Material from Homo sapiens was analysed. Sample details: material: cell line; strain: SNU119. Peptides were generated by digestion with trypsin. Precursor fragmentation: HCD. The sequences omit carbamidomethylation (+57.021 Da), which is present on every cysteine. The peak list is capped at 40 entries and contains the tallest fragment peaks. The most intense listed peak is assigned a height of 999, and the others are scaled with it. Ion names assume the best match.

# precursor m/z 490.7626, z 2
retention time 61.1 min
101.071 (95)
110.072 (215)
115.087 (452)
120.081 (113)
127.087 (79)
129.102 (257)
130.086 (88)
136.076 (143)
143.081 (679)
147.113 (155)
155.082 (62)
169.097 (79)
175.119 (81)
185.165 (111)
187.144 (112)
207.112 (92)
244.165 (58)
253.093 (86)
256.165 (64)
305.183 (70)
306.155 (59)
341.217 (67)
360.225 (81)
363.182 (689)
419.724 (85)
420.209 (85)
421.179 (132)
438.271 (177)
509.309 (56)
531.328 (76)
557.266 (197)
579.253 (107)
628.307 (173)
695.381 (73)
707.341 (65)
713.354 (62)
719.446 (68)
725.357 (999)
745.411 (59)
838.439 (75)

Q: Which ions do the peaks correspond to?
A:
110.072: immonium H
115.087: a1
129.102: y1-H2O
130.086: y1-NH3
143.081: b1
147.113: y1
169.097: internal PA
253.093: internal HD
256.165: b2
305.183: y3
306.155: internal PAH
363.182: y7²⁺
419.724: y8²⁺
420.209: y4
557.266: y5
579.253: internal PAHDAS
628.307: y6
707.341: y7-H2O
725.357: y7
838.439: y8

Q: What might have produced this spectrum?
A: (carb)-VLPAHDASK
Chance of being right: 99%
Next best: none found

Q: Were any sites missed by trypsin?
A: There are none.

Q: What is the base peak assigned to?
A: The signal at m/z 725.357 is annotated y7: the last 7 residues (PAHDASK), charge 1+.

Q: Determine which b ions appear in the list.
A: b1 and b2.